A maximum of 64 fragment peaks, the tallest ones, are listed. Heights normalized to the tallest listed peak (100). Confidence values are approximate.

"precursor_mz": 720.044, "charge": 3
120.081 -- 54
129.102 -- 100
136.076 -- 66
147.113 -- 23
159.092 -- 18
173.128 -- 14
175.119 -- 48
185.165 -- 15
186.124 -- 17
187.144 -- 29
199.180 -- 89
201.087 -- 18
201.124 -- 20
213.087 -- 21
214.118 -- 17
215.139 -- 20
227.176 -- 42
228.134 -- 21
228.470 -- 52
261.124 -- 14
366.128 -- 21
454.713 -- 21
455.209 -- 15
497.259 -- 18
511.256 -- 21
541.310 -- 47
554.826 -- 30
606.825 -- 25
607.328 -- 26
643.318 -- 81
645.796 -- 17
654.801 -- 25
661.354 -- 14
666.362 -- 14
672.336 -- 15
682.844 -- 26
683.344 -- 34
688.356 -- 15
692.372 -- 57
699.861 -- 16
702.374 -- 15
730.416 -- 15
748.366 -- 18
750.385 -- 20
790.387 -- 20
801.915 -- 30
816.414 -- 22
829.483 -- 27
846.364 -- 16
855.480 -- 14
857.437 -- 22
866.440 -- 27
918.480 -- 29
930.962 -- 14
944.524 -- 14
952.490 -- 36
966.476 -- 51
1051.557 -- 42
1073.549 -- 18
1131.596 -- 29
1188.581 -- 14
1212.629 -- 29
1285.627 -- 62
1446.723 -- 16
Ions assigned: 175.119 = y1, 661.354 = y6, 790.387 = y7, 918.480 = y8, 1131.596 = y10, 666.362 = y12^2, 1446.723 = y13, 801.915 = y15^2, 866.440 = y16^2, 930.962 = y17^2, 966.476 = y18^2, 227.176 = b2, 857.437 = y16-H2O^2, 199.180 = a2
Candidate sequences: {"LIAEEGVDSLNVKELQAACR": "99%"}
Molecular formula: C91H156N26O32S
Theoretical neutral mass: 2157.1100 Da
Matched intensity: 24%
Backbone bonds with an ion: 11 of 19
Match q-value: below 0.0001
Protein match: Mitochondrial proton/calcium exchanger protein (LETM1, O95202)
Protein's organism: Homo sapiens
Residues the ladder does not order: G6-V7, S9-L10, N11-V12, L15-C19
Probably co-isolated: GIDIHGVPYVINVTLPDEKQNYVHR, 4+, precursor 719.88. Ions: 688.356 = y5, 692.372 = b7, 816.414 = y6, 952.490 = b9, 1051.557 = b10, 1073.549 = y8, 1188.581 = y9, 1285.627 = y10

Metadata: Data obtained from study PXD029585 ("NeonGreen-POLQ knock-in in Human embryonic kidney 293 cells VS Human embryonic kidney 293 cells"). The sample is from Homo sapiens. Experimental condition: strain: HEK-293T; material: nuclear extract; extract: mNeonGreen-Trap immunoprecipitation. Proteins were digested with trypsin. Spectra were recorded on Orbitrap Exploris 480 using HCD fragmentation.